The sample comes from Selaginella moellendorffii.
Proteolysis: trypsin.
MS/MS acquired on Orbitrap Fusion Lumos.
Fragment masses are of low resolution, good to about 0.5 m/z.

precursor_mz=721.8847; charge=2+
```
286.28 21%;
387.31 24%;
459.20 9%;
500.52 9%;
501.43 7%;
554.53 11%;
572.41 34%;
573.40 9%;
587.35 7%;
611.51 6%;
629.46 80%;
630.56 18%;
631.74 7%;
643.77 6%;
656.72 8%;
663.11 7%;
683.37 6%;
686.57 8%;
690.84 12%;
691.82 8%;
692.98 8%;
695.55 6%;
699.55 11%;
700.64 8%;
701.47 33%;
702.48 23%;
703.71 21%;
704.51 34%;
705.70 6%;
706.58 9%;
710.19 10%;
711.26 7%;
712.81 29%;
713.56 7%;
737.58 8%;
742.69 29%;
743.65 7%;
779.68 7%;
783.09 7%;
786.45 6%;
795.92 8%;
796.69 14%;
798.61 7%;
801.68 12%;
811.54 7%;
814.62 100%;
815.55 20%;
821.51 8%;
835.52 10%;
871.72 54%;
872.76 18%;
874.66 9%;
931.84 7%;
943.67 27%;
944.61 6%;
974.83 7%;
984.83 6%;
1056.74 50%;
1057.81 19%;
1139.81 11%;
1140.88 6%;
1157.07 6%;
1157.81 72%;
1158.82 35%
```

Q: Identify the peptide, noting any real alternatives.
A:
1. SLEEIELELTPAV, probability 99%

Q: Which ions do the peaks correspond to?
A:
m/z 286.28: y3
m/z 387.31: y4
m/z 459.20: b4
m/z 500.52: y5
m/z 554.53: b5-H2O
m/z 572.41: b5
m/z 573.40: b5 M+1
m/z 611.51: y6-H2O
m/z 629.46: y6
m/z 630.56: y6 M+1
m/z 683.37: b6-H2O
m/z 701.47: b6
m/z 742.69: y7
m/z 743.65: y7 M+1
m/z 796.69: b7-H2O
m/z 814.62: b7
m/z 815.55: b7 M+1
m/z 871.72: y8
m/z 872.76: y8 M+1
m/z 943.67: b8
m/z 944.61: b8 M+1
m/z 984.83: y9
m/z 1056.74: b9
m/z 1057.81: b9 M+1
m/z 1139.81: b10-H2O
m/z 1140.88: b10-H2O M+1
m/z 1157.81: b10
m/z 1158.82: b10 M+1

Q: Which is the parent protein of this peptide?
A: Uncharacterized protein GLT4-2 (GLT4-2, D8QMH6), residues 446 to 458 (shared; other genes: 1).

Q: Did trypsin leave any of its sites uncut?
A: None present.

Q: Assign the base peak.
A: Identity of m/z 814.62: b7 - the first 7 residues (SLEEIEL), charge 1+.